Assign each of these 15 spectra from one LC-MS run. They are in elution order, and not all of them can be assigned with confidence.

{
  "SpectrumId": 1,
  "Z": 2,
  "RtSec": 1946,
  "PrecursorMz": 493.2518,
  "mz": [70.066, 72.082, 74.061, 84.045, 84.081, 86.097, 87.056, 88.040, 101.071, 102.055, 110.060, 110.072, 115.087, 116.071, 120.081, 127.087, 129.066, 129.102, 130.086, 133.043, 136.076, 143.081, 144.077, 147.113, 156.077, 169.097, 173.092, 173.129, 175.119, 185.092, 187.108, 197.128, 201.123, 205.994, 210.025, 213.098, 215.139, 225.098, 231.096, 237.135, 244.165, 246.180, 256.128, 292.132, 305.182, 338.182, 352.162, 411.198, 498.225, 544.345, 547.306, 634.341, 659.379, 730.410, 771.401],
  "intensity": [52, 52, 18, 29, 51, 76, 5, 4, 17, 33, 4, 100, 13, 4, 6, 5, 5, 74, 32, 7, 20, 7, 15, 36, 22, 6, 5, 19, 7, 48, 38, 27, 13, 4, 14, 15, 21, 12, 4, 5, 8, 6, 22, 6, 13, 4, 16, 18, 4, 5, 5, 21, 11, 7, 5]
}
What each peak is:
* 147.113 = y1 +K
* 305.182 = y3 +GT
* 547.306 = y5 +IE
* 634.341 = y6 +S
* 771.401 = y7 +H
* 352.162 = b3 +DVH
* 129.102 = y1-H2O
* 130.086 = y1-NH3
* 88.040 = a1
* 187.108 = a2
* 338.182 = internal HSI
* 72.082 = imm V
* 74.061 = imm T
* 84.045 = imm E-H2O
* 84.081 = imm K-NH3
* 86.097 = imm L/I
* 102.055 = imm E
* 110.072 = imm H
Best match: DVHSIEGTK
Conf.: 0.99

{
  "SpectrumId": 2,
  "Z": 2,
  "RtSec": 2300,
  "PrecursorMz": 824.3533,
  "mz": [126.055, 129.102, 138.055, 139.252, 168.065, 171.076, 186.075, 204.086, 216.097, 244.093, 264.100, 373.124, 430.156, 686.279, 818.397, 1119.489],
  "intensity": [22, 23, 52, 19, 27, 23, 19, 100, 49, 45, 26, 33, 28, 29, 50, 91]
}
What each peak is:
* 818.397 = y9
* 1119.489 = y12 +DGE
* 244.093 = b2 +NE
* 430.156 = b4 +EG
* 129.102 = y1-H2O
* 216.097 = a2
Best match: NEEGVDGEADNGTAAAK
Conf.: 0.90

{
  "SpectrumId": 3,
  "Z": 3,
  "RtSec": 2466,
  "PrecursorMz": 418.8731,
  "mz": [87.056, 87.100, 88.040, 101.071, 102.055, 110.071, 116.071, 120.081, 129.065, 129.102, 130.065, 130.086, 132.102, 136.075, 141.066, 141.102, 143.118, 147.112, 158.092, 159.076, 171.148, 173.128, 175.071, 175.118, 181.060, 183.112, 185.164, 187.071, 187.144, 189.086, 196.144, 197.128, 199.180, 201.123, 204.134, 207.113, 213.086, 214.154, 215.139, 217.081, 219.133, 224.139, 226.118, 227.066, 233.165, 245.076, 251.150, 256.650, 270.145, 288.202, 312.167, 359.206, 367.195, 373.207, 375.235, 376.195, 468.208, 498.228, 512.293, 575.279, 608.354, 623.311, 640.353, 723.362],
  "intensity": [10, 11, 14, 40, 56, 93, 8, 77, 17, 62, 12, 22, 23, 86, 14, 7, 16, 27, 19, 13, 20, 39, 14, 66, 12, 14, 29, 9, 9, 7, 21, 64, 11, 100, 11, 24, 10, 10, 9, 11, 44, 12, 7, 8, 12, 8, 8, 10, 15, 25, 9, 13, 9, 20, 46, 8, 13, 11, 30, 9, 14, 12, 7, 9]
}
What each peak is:
* 175.118 = y1 +R
* 288.202 = y2 +L
* 375.235 = y3 +S
* 512.293 = y4 +H
* 256.650 = y4 2+
* 640.353 = y5 +Q
* 158.092 = y1-NH3
* 312.167 = y5-NH3 2+
* 376.195 = y6-H2O 2+
* 498.228 = y8-H2O 2+
* 224.139 = b2-H2O
* 468.208 = b4-H2O
* 101.071 = a1
* 214.154 = a2
* 88.040 = imm D
* 102.055 = imm E
* 110.071 = imm H
Best match: QLEDEQHSLR
Conf.: 0.99

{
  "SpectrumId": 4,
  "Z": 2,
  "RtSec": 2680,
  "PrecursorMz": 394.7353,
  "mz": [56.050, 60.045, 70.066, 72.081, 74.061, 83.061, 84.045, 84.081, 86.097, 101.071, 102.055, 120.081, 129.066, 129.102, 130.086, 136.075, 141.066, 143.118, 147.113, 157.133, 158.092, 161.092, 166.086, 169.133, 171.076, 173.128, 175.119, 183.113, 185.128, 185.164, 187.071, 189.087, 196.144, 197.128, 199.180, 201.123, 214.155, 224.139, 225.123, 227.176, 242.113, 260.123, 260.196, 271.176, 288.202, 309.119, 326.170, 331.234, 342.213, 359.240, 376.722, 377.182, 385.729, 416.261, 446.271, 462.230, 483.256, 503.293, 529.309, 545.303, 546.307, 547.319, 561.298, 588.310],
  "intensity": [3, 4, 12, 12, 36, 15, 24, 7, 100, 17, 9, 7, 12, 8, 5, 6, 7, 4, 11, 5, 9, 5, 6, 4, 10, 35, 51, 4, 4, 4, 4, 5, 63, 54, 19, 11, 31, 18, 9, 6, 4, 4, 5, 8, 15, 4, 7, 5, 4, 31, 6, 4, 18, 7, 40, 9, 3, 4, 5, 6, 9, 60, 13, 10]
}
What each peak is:
* 175.119 = y1 +R
* 288.202 = y2 +I
* 359.240 = y3 +A
* 446.271 = y4 +S
* 547.319 = y5 +T
* 158.092 = y1-NH3
* 271.176 = y2-NH3
* 342.213 = y3-NH3
* 529.309 = y5-H2O
* 224.139 = b2-H2O
* 225.123 = b2-NH3
* 326.170 = b3-NH3
* 483.256 = b5-H2O
* 101.071 = a1
* 214.155 = a2
* 385.729 = p-H2O 2+
* 157.133 = internal AI-CO
* 161.092 = internal TS-CO
* 171.076 = internal TS-H2O
* 185.128 = internal AI
* 189.087 = internal TS
* 242.113 = internal TSA-H2O
* 260.123 = internal TSA
* 60.045 = imm S
* 74.061 = imm T
* 84.045 = imm Q-NH3
* 86.097 = imm L/I
Best match: QLTSAIR
Conf.: 0.99

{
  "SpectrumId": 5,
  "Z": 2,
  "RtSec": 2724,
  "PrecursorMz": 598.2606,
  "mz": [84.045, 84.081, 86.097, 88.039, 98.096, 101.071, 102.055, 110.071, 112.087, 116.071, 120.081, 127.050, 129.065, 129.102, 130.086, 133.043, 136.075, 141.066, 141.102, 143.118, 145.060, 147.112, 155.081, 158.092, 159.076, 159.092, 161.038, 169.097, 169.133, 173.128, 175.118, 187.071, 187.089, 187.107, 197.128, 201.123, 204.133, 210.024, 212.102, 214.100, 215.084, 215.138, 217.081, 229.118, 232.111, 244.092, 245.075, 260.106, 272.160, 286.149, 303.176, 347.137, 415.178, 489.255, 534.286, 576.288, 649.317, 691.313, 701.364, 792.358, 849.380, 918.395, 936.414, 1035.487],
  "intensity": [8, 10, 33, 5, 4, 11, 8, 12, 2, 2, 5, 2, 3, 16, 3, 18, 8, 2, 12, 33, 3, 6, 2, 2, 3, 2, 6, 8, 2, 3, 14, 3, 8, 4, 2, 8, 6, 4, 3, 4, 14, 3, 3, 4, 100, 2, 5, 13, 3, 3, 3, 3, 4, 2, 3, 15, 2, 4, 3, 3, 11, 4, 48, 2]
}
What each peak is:
* 175.118 = y1 +R
* 303.176 = y2 +Q
* 489.255 = y3 +W
* 576.288 = y4 +S
* 691.313 = y5 +D
* 792.358 = y6 +T
* 849.380 = y7 +G
* 936.414 = y8 +S
* 1035.487 = y9 +V
* 260.106 = b2 +C[Carbamidomethyl]V
* 347.137 = b3 +S
* 158.092 = y1-NH3
* 286.149 = y2-NH3
* 918.395 = y8-H2O
* 133.043 = a1
* 232.111 = a2
* 127.050 = internal SG-H2O
* 141.066 = internal GT-H2O
* 145.060 = internal SG
* 159.076 = internal GT
* 169.097 = internal VS-H2O
* 187.107 = internal VS
* 217.081 = internal TD
* 84.045 = imm Q-NH3
* 88.039 = imm D
* 101.071 = imm Q
* 112.087 = imm R-NH3
* 159.092 = imm W
Best match: C[Carbamidomethyl]VSGTDSWQR
Conf.: 0.99

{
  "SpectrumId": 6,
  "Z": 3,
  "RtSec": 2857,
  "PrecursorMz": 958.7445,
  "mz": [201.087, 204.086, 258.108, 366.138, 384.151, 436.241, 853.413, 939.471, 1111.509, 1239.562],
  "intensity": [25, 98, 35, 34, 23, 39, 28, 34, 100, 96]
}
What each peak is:
* 436.241 = y4
* 939.471 = y9
* 1111.509 = y11 +GD
* 1239.562 = y13 +GA
* 201.087 = internal AE
* 258.108 = internal AEG
Best match: STEESKDAEGAEGGSAEGAGDSSTLDSTTK
Conf.: 0.60

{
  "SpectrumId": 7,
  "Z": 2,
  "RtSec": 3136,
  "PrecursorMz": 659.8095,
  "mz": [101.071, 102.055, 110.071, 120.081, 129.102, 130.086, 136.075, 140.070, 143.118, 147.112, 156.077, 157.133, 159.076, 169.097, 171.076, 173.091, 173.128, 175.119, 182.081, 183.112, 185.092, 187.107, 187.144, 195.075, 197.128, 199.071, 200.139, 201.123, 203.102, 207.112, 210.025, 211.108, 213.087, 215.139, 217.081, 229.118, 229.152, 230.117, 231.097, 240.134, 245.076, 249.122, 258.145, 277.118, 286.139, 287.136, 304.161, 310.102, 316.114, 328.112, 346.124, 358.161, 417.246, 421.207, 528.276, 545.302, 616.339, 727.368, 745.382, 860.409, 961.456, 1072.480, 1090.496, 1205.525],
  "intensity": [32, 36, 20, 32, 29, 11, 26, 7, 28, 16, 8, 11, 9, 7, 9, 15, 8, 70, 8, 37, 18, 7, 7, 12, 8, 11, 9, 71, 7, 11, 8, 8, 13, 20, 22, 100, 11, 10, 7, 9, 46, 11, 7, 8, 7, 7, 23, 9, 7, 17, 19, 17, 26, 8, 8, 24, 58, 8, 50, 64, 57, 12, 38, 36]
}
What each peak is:
* 175.119 = y1 +R
* 304.161 = y2 +E
* 417.246 = y3 +L
* 545.302 = y4 +Q
* 616.339 = y5 +A
* 745.382 = y6 +E
* 860.409 = y7 +D
* 961.456 = y8 +T
* 1090.496 = y9 +E
* 1205.525 = y10 +D
* 229.118 = b2 +LD
* 358.161 = b3 +E
* 287.136 = y2-NH3
* 528.276 = y4-NH3
* 727.368 = y6-H2O
* 1072.480 = y9-H2O
* 211.108 = b2-H2O
* 201.123 = a2
* 199.071 = internal TD-H2O
* 203.102 = internal ET-CO
* 213.087 = internal ET-H2O
* 217.081 = internal TD
* 231.097 = internal ET
* 245.076 = internal DE
* 316.114 = internal DEA
* 328.112 = internal DET-H2O
* 346.124 = internal DET
* 101.071 = imm Q
* 102.055 = imm E
Best match: LDETDEAQLER
Conf.: 0.99

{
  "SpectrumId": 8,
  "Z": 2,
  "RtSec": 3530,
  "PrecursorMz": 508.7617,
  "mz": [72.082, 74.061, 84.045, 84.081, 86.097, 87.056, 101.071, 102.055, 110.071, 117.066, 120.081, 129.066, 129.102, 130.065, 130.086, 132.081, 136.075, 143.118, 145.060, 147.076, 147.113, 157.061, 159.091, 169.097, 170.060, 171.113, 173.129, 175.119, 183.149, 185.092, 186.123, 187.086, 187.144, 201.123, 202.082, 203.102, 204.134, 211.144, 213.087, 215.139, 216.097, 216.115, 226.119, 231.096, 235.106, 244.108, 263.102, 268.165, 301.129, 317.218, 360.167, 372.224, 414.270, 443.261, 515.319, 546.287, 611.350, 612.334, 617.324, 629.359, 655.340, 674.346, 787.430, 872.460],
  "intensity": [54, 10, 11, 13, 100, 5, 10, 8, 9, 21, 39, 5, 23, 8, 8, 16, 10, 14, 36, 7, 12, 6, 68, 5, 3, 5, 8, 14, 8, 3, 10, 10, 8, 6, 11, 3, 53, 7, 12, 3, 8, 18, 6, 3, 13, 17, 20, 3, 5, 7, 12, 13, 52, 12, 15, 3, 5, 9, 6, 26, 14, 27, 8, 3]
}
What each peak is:
* 147.113 = y1 +K
* 204.134 = y2 +G
* 317.218 = y3 +I
* 414.270 = y4 +P
* 515.319 = y5 +T
* 629.359 = y6 +N
* 872.460 = y8 +GW
* 145.060 = b2 +SG
* 202.082 = b3 +G
* 129.102 = y1-H2O
* 130.086 = y1-NH3
* 186.123 = y2-H2O
* 611.350 = y6-H2O
* 612.334 = y6-NH3
* 117.066 = a2
* 143.118 = internal IG-CO
* 171.113 = internal IG
* 183.149 = internal PI-CO
* 211.144 = internal PI
* 216.097 = internal NT
* 216.115 = internal GW-CO
* 244.108 = internal GW
* 268.165 = internal PIG
* 301.129 = internal WN
* 74.061 = imm T
* 84.081 = imm K-NH3
* 86.097 = imm L/I
* 87.056 = imm N
* 159.091 = imm W
Best match: SGGWNTPIGK
Conf.: 0.99

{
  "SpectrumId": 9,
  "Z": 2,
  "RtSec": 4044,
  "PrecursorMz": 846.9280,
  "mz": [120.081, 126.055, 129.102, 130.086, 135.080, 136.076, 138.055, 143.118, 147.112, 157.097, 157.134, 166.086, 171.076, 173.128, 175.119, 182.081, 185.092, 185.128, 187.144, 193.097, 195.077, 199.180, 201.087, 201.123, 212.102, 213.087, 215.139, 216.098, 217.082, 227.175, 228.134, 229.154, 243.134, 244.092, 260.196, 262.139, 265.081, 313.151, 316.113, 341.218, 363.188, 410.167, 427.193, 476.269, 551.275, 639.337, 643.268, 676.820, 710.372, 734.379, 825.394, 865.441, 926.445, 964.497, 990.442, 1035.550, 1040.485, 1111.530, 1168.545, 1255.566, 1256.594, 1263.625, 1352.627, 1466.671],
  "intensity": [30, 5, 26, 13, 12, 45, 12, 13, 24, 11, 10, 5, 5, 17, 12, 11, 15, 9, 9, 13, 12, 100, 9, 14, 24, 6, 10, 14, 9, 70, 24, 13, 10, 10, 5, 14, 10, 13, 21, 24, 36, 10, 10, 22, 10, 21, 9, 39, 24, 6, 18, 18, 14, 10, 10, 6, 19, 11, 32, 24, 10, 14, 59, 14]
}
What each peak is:
* 147.112 = y1 +K
* 262.139 = y2 +D
* 363.188 = y3 +T
* 476.269 = y4 +I
* 639.337 = y5 +Y
* 710.372 = y6 +A
* 825.394 = y7 +D
* 926.445 = y8 +T
* 1040.485 = y9 +N
* 1111.530 = y10 +A
* 1168.545 = y11 +G
* 1255.566 = y12 +S
* 1352.627 = y13 +P
* 676.820 = y13 2+
* 1466.671 = y14 +N
* 227.175 = b2 +II
* 341.218 = b3 +N
* 129.102 = y1-H2O
* 130.086 = y1-NH3
* 199.180 = a2
* 157.097 = internal PS-CO
* 185.092 = internal PS
* 187.144 = internal IT-CO
* 212.102 = internal NP
* 215.139 = internal IT
* 216.098 = internal NT
* 217.082 = internal TD
* 228.134 = internal IN
* 313.151 = internal PSGA
* 427.193 = internal PSGAN
* 136.076 = imm Y
Best match: IINPSGANTDAYITDK
Conf.: 0.99

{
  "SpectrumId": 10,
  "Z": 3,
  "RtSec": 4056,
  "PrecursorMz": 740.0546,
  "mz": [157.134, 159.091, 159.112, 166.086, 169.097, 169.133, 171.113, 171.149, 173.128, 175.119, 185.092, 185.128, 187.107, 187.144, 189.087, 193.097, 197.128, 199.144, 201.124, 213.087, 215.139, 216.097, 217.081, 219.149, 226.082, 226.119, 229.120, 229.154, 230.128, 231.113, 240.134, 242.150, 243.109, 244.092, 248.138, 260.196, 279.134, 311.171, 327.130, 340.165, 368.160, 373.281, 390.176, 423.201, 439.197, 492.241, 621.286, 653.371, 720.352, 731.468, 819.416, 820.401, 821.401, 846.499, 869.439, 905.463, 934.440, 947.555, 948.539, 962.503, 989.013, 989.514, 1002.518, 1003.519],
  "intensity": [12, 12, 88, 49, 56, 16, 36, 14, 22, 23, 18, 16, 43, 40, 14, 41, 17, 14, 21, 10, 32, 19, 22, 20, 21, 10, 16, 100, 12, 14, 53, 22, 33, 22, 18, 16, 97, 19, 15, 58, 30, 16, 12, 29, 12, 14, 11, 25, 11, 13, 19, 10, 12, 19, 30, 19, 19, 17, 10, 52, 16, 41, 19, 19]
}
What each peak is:
* 175.119 = y1 +R
* 492.241 = y4 +ETS
* 621.286 = y5 +E
* 720.352 = y6 +V
* 819.416 = y7 +V
* 989.514 = y9 +AV
* 869.439 = y16 2+
* 989.013 = y19 2+ +PAA
* 171.113 = b2 +AV
* 242.150 = b3 +A
Best match: AVAPAAPPDRPADAVVVEETSR
Conf.: 0.90

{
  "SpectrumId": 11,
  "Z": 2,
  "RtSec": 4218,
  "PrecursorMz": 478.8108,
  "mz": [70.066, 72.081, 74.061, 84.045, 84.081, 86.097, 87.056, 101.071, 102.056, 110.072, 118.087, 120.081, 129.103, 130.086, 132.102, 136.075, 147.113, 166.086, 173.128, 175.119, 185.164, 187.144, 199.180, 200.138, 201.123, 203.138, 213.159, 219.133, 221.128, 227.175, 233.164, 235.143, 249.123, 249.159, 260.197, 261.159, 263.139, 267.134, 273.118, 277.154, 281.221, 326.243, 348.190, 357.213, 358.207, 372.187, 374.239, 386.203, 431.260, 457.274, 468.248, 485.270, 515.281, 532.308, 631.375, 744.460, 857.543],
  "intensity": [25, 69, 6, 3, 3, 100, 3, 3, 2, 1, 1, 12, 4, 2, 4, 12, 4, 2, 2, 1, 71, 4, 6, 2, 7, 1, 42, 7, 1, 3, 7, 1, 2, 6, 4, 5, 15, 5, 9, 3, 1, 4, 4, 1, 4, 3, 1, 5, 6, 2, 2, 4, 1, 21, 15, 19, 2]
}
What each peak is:
* 147.113 = y1 +K
* 260.197 = y2 +I
* 374.239 = y3 +N
* 431.260 = y4 +G
* 532.308 = y5 +T
* 631.375 = y6 +V
* 744.460 = y7 +L
* 857.543 = y8 +L
* 213.159 = b2 +VL
* 326.243 = b3 +L
* 129.103 = y1-H2O
* 130.086 = y1-NH3
* 357.213 = y3-NH3
* 515.281 = y5-NH3
* 185.164 = a2
* 173.128 = internal VT-CO
* 199.180 = internal LL-CO
* 201.123 = internal VT
* 227.175 = internal LL
* 273.118 = internal TGN
* 372.187 = internal VTGN
* 386.203 = internal TGNI
* 72.081 = imm V
* 74.061 = imm T
* 84.081 = imm K-NH3
* 86.097 = imm L/I
* 87.056 = imm N
Best match: VLLVTGNIK
Conf.: 0.99

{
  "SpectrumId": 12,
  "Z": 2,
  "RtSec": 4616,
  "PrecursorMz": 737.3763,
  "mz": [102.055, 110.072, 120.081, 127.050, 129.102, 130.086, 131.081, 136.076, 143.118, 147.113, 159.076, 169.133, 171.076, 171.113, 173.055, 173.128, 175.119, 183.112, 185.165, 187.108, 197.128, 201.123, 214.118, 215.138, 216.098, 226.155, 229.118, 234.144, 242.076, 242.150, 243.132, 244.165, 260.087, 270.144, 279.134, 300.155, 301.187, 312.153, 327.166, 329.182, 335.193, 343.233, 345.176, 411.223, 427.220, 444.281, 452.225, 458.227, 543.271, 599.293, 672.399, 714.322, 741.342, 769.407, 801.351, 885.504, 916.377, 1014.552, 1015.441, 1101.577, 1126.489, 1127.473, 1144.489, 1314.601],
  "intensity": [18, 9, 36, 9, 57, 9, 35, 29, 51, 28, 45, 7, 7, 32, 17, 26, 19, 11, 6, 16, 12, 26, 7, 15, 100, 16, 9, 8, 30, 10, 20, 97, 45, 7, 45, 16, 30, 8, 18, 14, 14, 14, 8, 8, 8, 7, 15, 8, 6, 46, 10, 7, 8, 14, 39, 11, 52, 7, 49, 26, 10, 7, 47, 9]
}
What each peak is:
* 147.113 = y1 +K
* 244.165 = y2 +P
* 343.233 = y3 +V
* 444.281 = y4 +T
* 885.504 = y8
* 1014.552 = y9 +E
* 1101.577 = y10 +S
* 173.055 = b2 +GD
* 260.087 = b3 +S
* 129.102 = y1-H2O
* 130.086 = y1-NH3
* 226.155 = y2-H2O
* 242.076 = b3-H2O
* 102.055 = imm E
Best match: GDSLSENVDLTVPK
Conf.: 0.99
Likely interfering peptide: SAGLEVDSDFGGYR, 2+, precursor 736.83. Ions: b2 159.076, y1 175.119, b3 216.098, b4 329.182, y4 452.225, b5 458.227, y5 599.293, y6 714.322, y7 801.351, y8 916.377, y9 1015.441, y10 1144.489, y12 1314.601

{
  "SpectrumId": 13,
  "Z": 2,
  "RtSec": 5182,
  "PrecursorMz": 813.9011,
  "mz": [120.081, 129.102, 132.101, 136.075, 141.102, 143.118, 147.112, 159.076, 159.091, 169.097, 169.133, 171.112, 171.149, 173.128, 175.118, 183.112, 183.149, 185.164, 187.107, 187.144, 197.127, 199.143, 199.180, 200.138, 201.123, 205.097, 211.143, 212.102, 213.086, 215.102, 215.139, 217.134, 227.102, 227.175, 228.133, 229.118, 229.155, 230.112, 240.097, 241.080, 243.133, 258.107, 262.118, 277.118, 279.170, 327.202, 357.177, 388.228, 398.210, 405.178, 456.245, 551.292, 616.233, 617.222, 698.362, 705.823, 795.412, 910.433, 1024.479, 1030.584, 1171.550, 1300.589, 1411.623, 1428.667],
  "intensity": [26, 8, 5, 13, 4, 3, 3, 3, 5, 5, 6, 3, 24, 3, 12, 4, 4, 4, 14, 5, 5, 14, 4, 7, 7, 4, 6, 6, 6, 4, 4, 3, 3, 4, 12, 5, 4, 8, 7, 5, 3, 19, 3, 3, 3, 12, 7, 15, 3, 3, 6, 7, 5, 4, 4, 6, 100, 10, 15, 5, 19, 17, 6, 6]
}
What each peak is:
* 175.118 = y1 +R
* 388.228 = y4 +GGV
* 551.292 = y5 +Y
* 698.362 = y6 +F
* 795.412 = y7 +P
* 398.210 = y7 2+
* 910.433 = y8 +D
* 1024.479 = y9 +N
* 1171.550 = y10 +F
* 1300.589 = y11 +E
* 199.143 = b2 +VV
* 327.202 = b3 +Q
* 456.245 = b4 +E
* 1411.623 = y12-NH3
* 705.823 = y12-H2O 2+
* 171.149 = a2
* 200.138 = internal VQ-CO
* 213.086 = internal DP
* 228.133 = internal VQ
* 230.112 = internal QE-CO
* 240.097 = internal QE-H2O
* 258.107 = internal QE
* 262.118 = internal FN
* 277.118 = internal EF
* 357.177 = internal VQE
* 405.178 = internal QEF
* 120.081 = imm F
* 136.075 = imm Y
Best match: VVQEFNDPFYGGVR
Conf.: 0.99

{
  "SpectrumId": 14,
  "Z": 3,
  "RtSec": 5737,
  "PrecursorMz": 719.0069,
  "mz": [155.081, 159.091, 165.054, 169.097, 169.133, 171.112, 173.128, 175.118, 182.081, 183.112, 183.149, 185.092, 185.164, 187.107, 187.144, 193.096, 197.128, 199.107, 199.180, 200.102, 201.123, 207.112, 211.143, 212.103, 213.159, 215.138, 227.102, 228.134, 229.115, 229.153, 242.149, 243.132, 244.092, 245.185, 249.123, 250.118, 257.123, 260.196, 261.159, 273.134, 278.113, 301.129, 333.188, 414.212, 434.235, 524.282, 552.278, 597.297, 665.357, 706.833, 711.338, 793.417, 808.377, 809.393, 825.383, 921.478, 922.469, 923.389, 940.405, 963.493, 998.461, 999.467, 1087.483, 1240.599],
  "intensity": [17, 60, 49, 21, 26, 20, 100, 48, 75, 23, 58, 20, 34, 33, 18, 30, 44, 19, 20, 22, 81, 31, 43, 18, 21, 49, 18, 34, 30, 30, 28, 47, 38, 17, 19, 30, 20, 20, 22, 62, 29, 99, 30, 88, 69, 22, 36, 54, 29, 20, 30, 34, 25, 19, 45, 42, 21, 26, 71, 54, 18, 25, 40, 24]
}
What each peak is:
* 175.118 = y1 +R
* 333.188 = y3 +SA
* 434.235 = y4 +T
* 597.297 = y5 +Y
* 711.338 = y6 +N
* 825.383 = y7 +N
* 940.405 = y8 +D
* 1087.483 = y9 +F
* 201.123 = b2 +IS
* 552.278 = b5 +VDH
* 665.357 = b6 +L
* 793.417 = b7 +Q
* 921.478 = b8 +Q
* 923.389 = y8-NH3
* 183.112 = b2-H2O
* 173.128 = a2
* 524.282 = a5
Best match: ISVDHLQQFFDNNYTSAR
Conf.: 0.90

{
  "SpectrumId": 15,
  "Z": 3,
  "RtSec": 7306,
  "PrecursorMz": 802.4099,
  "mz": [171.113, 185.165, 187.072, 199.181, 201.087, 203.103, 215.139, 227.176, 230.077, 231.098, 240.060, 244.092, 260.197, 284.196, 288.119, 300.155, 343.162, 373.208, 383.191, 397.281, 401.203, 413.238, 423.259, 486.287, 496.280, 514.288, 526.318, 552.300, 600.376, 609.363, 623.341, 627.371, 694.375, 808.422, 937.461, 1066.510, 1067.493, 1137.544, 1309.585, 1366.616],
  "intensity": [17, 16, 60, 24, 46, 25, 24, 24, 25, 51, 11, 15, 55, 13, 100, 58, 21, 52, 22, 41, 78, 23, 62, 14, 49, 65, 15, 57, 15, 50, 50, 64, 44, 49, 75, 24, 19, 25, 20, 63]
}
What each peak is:
* 260.197 = y2 +LK
* 423.259 = y3 +Y
* 552.300 = y4 +E
* 623.341 = y5 +A
* 694.375 = y6 +A
* 808.422 = y7 +N
* 937.461 = y8 +E
* 1066.510 = y9 +E
* 1137.544 = y10 +A
* 1309.585 = y12 +GD
* 1366.616 = y13 +G
* 231.098 = b2 +TE
* 288.119 = b3 +G
* 401.203 = b4 +I
* 514.288 = b5 +I
* 627.371 = b6 +L
* 383.191 = b4-H2O
* 496.280 = b5-H2O
* 609.363 = b6-H2O
* 203.103 = a2
* 373.208 = a4
* 171.113 = internal GI
* 187.072 = internal EG
* 199.181 = internal II-CO
* 201.087 = internal AE
* 227.176 = internal II
* 230.077 = internal GGD
* 244.092 = internal EN
* 284.196 = internal GII
* 300.155 = internal EGI
* 343.162 = internal IGGD
* 397.281 = internal GIIL
* 413.238 = internal EGII
Best match: TEGIILIGEIGGDAEENAAEYLK
Conf.: 0.99

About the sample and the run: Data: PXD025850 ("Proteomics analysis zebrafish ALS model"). Organism of origin: Danio rerio. Larvae lysed, TCA/acetone precipitation, urea, DTT reduction, iodoacetamide alkylation, trypsin digestion, C18 ZipTip cleanup; Easy-nLC II nanoLC on C18 column coupled to Q Exactive, data-dependent top17, 140 min gradient. Conditions of this sample: material: whole larvae; time: 6 days post fertilization. The protein sample was treated with trypsin for digestion. The mass spectrometer used for acquisition was Q Exactive.